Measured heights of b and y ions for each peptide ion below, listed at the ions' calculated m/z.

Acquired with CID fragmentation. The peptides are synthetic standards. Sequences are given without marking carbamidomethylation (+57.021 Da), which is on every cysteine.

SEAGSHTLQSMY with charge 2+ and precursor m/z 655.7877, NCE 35
    m/z: 217.082; relInt: 0.03; label: b2
    m/z: 288.119; relInt: 0.02; label: b3
    m/z: 313.122; relInt: 0.11; label: y2
    m/z: 400.154; relInt: 0.15; label: y3
    m/z: 456.215; relInt: 0.03; label: b9(2+)
    m/z: 483.721; relInt: 0.03; label: y8(2+)
    m/z: 499.731; relInt: 0.27; label: b10(2+)
    m/z: 512.232; relInt: 0.02; label: y9(2+)
    m/z: 528.212; relInt: 0.27; label: y4
    m/z: 547.750; relInt: 0.46; label: y10(2+)
    m/z: 565.251; relInt: 1.00; label: b11(2+)
    m/z: 569.231; relInt: 0.03; label: b6
    m/z: 641.296; relInt: 0.02; label: y5
    m/z: 670.279; relInt: 0.03; label: b7
    m/z: 742.344; relInt: 0.01; label: y6
    m/z: 783.363; relInt: 0.18; label: b8
    m/z: 879.403; relInt: 0.02; label: y7
    m/z: 911.422; relInt: 0.60; label: b9
    m/z: 966.435; relInt: 0.02; label: y8
    m/z: 998.454; relInt: 0.25; label: b10
    m/z: 1023.456; relInt: 0.04; label: y9
    m/z: 1094.494; relInt: 0.05; label: y10
    m/z: 1129.494; relInt: 0.16; label: b11

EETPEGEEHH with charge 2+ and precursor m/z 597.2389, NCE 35
    m/z: 259.092; relInt: 0.06; label: b2
    m/z: 293.136; relInt: 0.01; label: y2
    m/z: 360.140; relInt: 0.17; label: b3
    m/z: 417.672; relInt: 0.84; label: y7(2+)
    m/z: 422.178; relInt: 0.14; label: y3
    m/z: 468.196; relInt: 0.77; label: y8(2+)
    m/z: 519.704; relInt: 0.08; label: b9(2+)
    m/z: 532.718; relInt: 0.05; label: y9(2+)
    m/z: 551.221; relInt: 0.17; label: y4
    m/z: 586.235; relInt: 0.11; label: b5
    m/z: 608.242; relInt: 0.29; label: y5
    m/z: 737.285; relInt: 0.28; label: y6
    m/z: 772.300; relInt: 0.10; label: b7
    m/z: 834.338; relInt: 1.00; label: y7
    m/z: 901.342; relInt: 0.03; label: b8
    m/z: 935.385; relInt: 0.24; label: y8
    m/z: 1038.401; relInt: 0.04; label: b9

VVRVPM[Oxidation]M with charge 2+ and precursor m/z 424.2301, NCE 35
    m/z: 150.058; relInt: 0.18; label: y1
    m/z: 199.144; relInt: 0.33; label: b2
    m/z: 227.660; relInt: 0.02; label: b4(2+)
    m/z: 276.187; relInt: 0.05; label: b5(2+)
    m/z: 297.094; relInt: 0.07; label: y2
    m/z: 325.162; relInt: 0.04; label: y5(2+)
    m/z: 349.705; relInt: 1.00; label: b6(2+)
    m/z: 355.245; relInt: 0.15; label: b3
    m/z: 374.696; relInt: 0.20; label: y6(2+)
    m/z: 394.146; relInt: 0.54; label: y3
    m/z: 454.314; relInt: 0.53; label: b4
    m/z: 493.215; relInt: 0.09; label: y4
    m/z: 551.366; relInt: 0.06; label: b5
    m/z: 649.316; relInt: 0.68; label: y5
    m/z: 698.402; relInt: 0.45; label: b6
    m/z: 748.384; relInt: 0.05; label: y6

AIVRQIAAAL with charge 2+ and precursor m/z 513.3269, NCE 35
    m/z: 185.128; relInt: 0.01; label: b2
    m/z: 203.139; relInt: 0.09; label: y2
    m/z: 274.176; relInt: 0.05; label: y3
    m/z: 345.213; relInt: 0.04; label: y4
    m/z: 376.742; relInt: 0.02; label: b7(2+)
    m/z: 412.261; relInt: 0.26; label: b8(2+)
    m/z: 440.298; relInt: 0.02; label: b4
    m/z: 447.780; relInt: 1.00; label: b9(2+)
    m/z: 458.297; relInt: 0.01; label: y5
    m/z: 477.808; relInt: 0.03; label: y9(2+)
    m/z: 568.357; relInt: 0.01; label: b5
    m/z: 586.356; relInt: 0.01; label: y6
    m/z: 681.441; relInt: 0.13; label: b6
    m/z: 742.457; relInt: 0.02; label: y7
    m/z: 752.478; relInt: 0.13; label: b7
    m/z: 823.515; relInt: 0.27; label: b8
    m/z: 841.525; relInt: 0.02; label: y8
    m/z: 894.552; relInt: 0.11; label: b9

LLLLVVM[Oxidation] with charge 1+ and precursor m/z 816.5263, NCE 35
    m/z: 265.122; relInt: 0.07; label: y2
    m/z: 340.259; relInt: 0.18; label: b3
    m/z: 364.190; relInt: 0.19; label: y3
    m/z: 453.344; relInt: 0.25; label: b4
    m/z: 477.274; relInt: 0.17; label: y4
    m/z: 552.412; relInt: 1.00; label: b5
    m/z: 590.358; relInt: 0.16; label: y5
    m/z: 651.480; relInt: 0.96; label: b6

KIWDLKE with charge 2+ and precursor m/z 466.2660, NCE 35
    m/z: 148.060; relInt: 0.09; label: y1
    m/z: 242.186; relInt: 0.25; label: b2
    m/z: 276.155; relInt: 0.08; label: y2
    m/z: 389.239; relInt: 0.90; label: y3
    m/z: 392.739; relInt: 0.02; label: b6(2+)
    m/z: 402.219; relInt: 0.09; label: y6(2+)
    m/z: 428.266; relInt: 0.07; label: b3
    m/z: 504.266; relInt: 0.08; label: y4
    m/z: 543.293; relInt: 1.00; label: b4
    m/z: 656.377; relInt: 0.31; label: b5
    m/z: 690.346; relInt: 0.47; label: y5
    m/z: 784.472; relInt: 0.24; label: b6
    m/z: 803.430; relInt: 0.35; label: y6

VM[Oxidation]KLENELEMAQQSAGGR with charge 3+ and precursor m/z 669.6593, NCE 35
    m/z: 232.140; relInt: 0.07; label: y2
    m/z: 244.649; relInt: 0.02; label: b4(2+)
    m/z: 247.111; relInt: 0.05; label: b2
    m/z: 288.148; relInt: 0.07; label: y6(2+)
    m/z: 289.162; relInt: 0.39; label: y3
    m/z: 352.178; relInt: 0.10; label: y7(2+)
    m/z: 360.199; relInt: 0.46; label: y4
    m/z: 366.191; relInt: 0.02; label: b6(2+)
    m/z: 375.206; relInt: 0.06; label: b3
    m/z: 387.696; relInt: 0.08; label: y8(2+)
    m/z: 430.713; relInt: 0.08; label: b7(2+)
    m/z: 447.231; relInt: 1.00; label: y5
    m/z: 453.217; relInt: 0.26; label: y9(2+)
    m/z: 487.255; relInt: 0.24; label: b8(2+)
    m/z: 488.290; relInt: 0.08; label: b4
    m/z: 517.738; relInt: 0.10; label: y10(2+)
    m/z: 551.776; relInt: 0.48; label: b9(2+)
    m/z: 574.280; relInt: 0.13; label: y11(2+)
    m/z: 575.290; relInt: 0.82; label: y6
    m/z: 617.333; relInt: 0.66; label: b5
    m/z: 638.801; relInt: 0.37; label: y12(2+)
    m/z: 652.815; relInt: 0.86; label: b11(2+)
    m/z: 695.823; relInt: 0.03; label: y13(2+)
    m/z: 703.348; relInt: 0.91; label: y7
    m/z: 716.844; relInt: 0.68; label: b12(2+)
    m/z: 731.376; relInt: 0.11; label: b6
    m/z: 760.344; relInt: 0.07; label: y14(2+)
    m/z: 774.385; relInt: 0.50; label: y8
    m/z: 780.873; relInt: 0.88; label: b13(2+)
    m/z: 816.886; relInt: 0.14; label: y15(2+)
    m/z: 824.389; relInt: 0.45; label: b14(2+)
    m/z: 860.418; relInt: 0.61; label: b7
    m/z: 880.933; relInt: 0.23; label: y16(2+)
    m/z: 888.419; relInt: 0.36; label: b16(2+)
    m/z: 905.426; relInt: 0.29; label: y9
    m/z: 916.930; relInt: 0.15; label: b17(2+)
    m/z: 954.451; relInt: 0.03; label: y17(2+)
    m/z: 973.502; relInt: 0.13; label: b8
    m/z: 1034.468; relInt: 0.14; label: y10
    m/z: 1102.545; relInt: 0.22; label: b9
    m/z: 1233.585; relInt: 0.08; label: b10
    m/z: 1304.622; relInt: 0.11; label: b11
    m/z: 1432.681; relInt: 0.03; label: b12

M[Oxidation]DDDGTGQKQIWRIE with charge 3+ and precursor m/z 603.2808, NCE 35
    m/z: 263.070; relInt: 0.09; label: b2
    m/z: 302.166; relInt: 0.09; label: y4(2+)
    m/z: 358.708; relInt: 0.03; label: y5(2+)
    m/z: 378.097; relInt: 0.09; label: b3
    m/z: 417.246; relInt: 0.09; label: y3
    m/z: 422.737; relInt: 0.03; label: y6(2+)
    m/z: 482.687; relInt: 0.09; label: b9(2+)
    m/z: 486.785; relInt: 0.11; label: y7(2+)
    m/z: 493.124; relInt: 0.17; label: b4
    m/z: 546.717; relInt: 0.23; label: b10(2+)
    m/z: 550.145; relInt: 0.17; label: b5
    m/z: 550.814; relInt: 0.11; label: y8(2+)
    m/z: 579.325; relInt: 0.63; label: y9(2+)
    m/z: 629.849; relInt: 0.11; label: y10(2+)
    m/z: 651.193; relInt: 0.14; label: b6
    m/z: 658.359; relInt: 0.66; label: y11(2+)
    m/z: 696.298; relInt: 0.09; label: b12(2+)
    m/z: 716.409; relInt: 0.80; label: y5
    m/z: 773.386; relInt: 1.00; label: y13(2+)
    m/z: 774.349; relInt: 0.69; label: b13(2+)
    m/z: 830.900; relInt: 0.37; label: y14(2+)
    m/z: 836.273; relInt: 0.26; label: b8
    m/z: 844.468; relInt: 0.17; label: y6
    m/z: 964.368; relInt: 0.03; label: b9

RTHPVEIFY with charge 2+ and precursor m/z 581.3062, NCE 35
    m/z: 182.081; relInt: 0.03; label: y1
    m/z: 258.156; relInt: 0.02; label: b2
    m/z: 296.172; relInt: 0.02; label: b5(2+)
    m/z: 329.150; relInt: 0.32; label: y2
    m/z: 360.693; relInt: 0.31; label: b6(2+)
    m/z: 395.215; relInt: 0.19; label: b3
    m/z: 417.235; relInt: 1.00; label: b7(2+)
    m/z: 442.234; relInt: 0.03; label: y3
    m/z: 490.769; relInt: 0.75; label: b8(2+)
    m/z: 492.268; relInt: 0.01; label: b4
    m/z: 571.276; relInt: 0.03; label: y4
    m/z: 591.336; relInt: 0.12; label: b5
    m/z: 720.379; relInt: 0.21; label: b6
    m/z: 767.397; relInt: 0.14; label: y6
    m/z: 833.463; relInt: 0.60; label: b7
    m/z: 904.456; relInt: 0.02; label: y7
    m/z: 980.531; relInt: 0.09; label: b8

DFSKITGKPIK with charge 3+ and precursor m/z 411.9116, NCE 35
    m/z: 130.602; relInt: 0.02; label: y2(2+)
    m/z: 147.113; relInt: 0.03; label: y1
    m/z: 263.103; relInt: 0.06; label: b2
    m/z: 322.211; relInt: 0.03; label: y6(2+)
    m/z: 350.135; relInt: 0.01; label: b3
    m/z: 357.250; relInt: 0.09; label: y3
    m/z: 378.753; relInt: 0.03; label: y7(2+)
    m/z: 442.800; relInt: 0.03; label: y8(2+)
    m/z: 478.230; relInt: 0.09; label: b4
    m/z: 485.345; relInt: 0.01; label: y4
    m/z: 486.316; relInt: 1.00; label: y9(2+)
    m/z: 542.366; relInt: 0.05; label: y5
    m/z: 544.311; relInt: 0.06; label: b10(2+)
    m/z: 559.850; relInt: 0.06; label: y10(2+)
    m/z: 591.314; relInt: 0.02; label: b5
    m/z: 643.414; relInt: 0.05; label: y6
    m/z: 756.498; relInt: 0.05; label: y7